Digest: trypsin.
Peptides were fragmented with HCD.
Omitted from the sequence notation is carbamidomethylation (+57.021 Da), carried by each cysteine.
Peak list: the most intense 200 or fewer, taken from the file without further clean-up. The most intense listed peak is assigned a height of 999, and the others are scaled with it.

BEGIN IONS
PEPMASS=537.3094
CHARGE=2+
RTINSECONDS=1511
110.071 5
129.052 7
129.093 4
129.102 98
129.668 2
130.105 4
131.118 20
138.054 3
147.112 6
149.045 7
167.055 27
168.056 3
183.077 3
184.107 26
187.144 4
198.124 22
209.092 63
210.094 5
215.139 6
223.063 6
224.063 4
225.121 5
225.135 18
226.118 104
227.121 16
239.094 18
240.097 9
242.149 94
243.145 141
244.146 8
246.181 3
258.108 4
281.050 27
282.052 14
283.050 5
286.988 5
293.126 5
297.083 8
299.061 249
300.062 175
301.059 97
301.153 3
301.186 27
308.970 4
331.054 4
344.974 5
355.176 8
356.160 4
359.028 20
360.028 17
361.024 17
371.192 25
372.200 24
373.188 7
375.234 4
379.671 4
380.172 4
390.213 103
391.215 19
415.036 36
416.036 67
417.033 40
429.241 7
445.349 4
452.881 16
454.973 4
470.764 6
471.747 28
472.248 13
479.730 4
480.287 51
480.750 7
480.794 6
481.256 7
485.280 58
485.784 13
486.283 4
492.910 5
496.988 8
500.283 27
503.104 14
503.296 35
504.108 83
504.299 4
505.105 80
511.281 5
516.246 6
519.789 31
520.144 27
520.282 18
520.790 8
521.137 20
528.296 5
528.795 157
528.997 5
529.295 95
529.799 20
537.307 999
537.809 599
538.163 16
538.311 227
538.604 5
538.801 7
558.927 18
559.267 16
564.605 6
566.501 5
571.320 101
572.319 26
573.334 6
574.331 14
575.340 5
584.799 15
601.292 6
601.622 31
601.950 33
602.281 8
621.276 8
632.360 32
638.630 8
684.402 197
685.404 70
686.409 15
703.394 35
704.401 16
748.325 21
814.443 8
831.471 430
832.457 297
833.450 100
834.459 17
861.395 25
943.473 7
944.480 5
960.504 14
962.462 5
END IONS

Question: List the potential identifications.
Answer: NKFIAAQGPK [99%]

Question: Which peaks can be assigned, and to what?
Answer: 147.112 y1 +K, 301.186 y3 +GP, 429.241 y4 +Q, 500.283 y5 +A, 571.320 y6 +A, 684.402 y7 +I, 831.471 y8 +F, 480.287 y9^2+ +K, 243.145 b2 +NK, 390.213 b3 +F, 503.296 b4 +I, 574.331 b5 +A, 129.102 y1-18, 814.443 y8-17, 225.135 b2-18, 226.118 b2-17, 372.200 b3-18, 373.188 b3-17, 528.795 precursor-17^2+, 537.307 precursor^2+, 130.105 y1-18 M+1, 227.121 b2-17 M+1, 244.146 b2 M+1, 391.215 b3 M+1, 504.299 b4 M+1, 529.295 precursor-17^2+ M+1, 529.799 precursor-17^2+ M+2, 537.809 precursor^2+ M+1, 538.311 precursor^2+ M+2, 572.319 y6 M+1, 685.404 y7 M+1, 686.409 y7 M+2

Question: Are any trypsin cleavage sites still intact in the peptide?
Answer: 1 altogether: after K2.